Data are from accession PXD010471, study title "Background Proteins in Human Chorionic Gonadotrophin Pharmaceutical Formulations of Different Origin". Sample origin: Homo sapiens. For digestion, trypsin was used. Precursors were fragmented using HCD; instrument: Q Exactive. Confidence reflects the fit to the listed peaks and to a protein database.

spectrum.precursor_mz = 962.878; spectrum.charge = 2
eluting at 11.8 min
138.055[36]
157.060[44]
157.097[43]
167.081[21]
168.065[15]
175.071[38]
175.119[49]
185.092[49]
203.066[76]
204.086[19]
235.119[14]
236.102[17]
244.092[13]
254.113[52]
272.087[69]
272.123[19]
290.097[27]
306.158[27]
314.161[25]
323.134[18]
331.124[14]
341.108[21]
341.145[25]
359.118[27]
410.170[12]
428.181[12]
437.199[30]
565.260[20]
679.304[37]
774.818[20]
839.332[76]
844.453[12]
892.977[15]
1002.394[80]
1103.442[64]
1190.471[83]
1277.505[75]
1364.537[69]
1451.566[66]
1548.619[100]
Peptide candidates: {"SDSSPSSSSTYC(+57.02)NQMMR": "secure, 99%"}
Modified residues: carbamidomethylation on C12 | Chemical formula: C73H117N23O32S3 | Monoisotopic mass: 1923.7397 Da | Share of listed intensity explained: 80% | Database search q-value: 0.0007 | Protein: Ribonuclease pancreatic (RNASE1, P07998) | Precursor neutral mass: 1923.741 Da
What each peak is: y_1 +R = 175.12, y_2 +M = 306.16, y_3 +M = 437.20, y_4 +Q = 565.26, y_5 +N = 679.30, y_6 +C(+57.02) = 839.33, y_7 +Y = 1002.39, y_8 +T = 1103.44, y_9 +S = 1190.47, y_10 +S = 1277.51, y_11 +S = 1364.54, y_12 +S = 1451.57, y_13 +P = 1548.62, y_13^2 = 774.82, b_2 +SD = 203.07, b_3 +S = 290.10, b_3-H2O = 272.09, b_4-H2O = 359.12, a_2 = 175.07, int SP-CO = 157.10, int SP-H2O = 167.08, int SP = 185.09, int SSP-H2O = 254.11, int SSP = 272.12